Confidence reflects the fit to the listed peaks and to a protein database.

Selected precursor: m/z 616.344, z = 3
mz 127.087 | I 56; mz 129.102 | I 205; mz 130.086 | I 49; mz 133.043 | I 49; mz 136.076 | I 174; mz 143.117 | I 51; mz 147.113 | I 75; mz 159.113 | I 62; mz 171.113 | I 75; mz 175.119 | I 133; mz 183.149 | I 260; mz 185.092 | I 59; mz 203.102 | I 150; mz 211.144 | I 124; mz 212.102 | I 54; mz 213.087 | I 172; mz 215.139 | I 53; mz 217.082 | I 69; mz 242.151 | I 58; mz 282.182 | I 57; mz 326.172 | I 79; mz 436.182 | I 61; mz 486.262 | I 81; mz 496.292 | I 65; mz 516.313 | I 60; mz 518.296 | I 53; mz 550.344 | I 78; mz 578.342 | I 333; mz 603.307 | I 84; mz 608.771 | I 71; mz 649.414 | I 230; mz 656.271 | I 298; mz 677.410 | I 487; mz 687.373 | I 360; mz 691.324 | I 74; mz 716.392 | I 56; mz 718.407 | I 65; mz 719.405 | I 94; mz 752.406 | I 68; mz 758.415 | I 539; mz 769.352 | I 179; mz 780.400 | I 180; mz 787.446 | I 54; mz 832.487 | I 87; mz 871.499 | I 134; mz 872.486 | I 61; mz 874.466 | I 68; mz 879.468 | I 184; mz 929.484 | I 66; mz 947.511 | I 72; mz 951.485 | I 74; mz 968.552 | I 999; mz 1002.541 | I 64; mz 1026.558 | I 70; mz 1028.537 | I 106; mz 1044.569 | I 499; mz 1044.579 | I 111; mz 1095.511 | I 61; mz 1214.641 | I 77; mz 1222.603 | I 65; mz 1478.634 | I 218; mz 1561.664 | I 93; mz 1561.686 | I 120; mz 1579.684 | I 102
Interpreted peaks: 175.119 is y1, 516.313 is y4, 687.373 is y6, 758.415 is y7, 871.499 is y8, 968.552 is y9, 780.400 is b8, 879.468 is b9, 752.406 is a8, 242.151 is int. LAG, 282.182 is int. PLA, 578.342 is int. PRPAGV
Suggested sequence: SDPRPAGVVPLAGNEVIR
Probability correct: 90%
Formula: C80H135N25O25
Bond coverage: 7 of 17
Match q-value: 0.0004
Neutral mass: 1846.010 Da
Stretches of unproven order: S1-V8, G13-N14, E15-I17

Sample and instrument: organism=Nematostella vectensis. Eggs dejellied with cysteine; lysis in 8 M urea/ammonium bicarbonate, DTT/iodoacetamide, trypsin digestion, C18 StageTip desalting; nanoUHPLC 180-min gradient on 50 cm PepMap C18, Q Exactive Plus, data-dependent top-15 HCD. The peptides result from digestion with trypsin. The peak lists were processed by MaxQuant, which moves fragments of known charge to their 1+ m/z.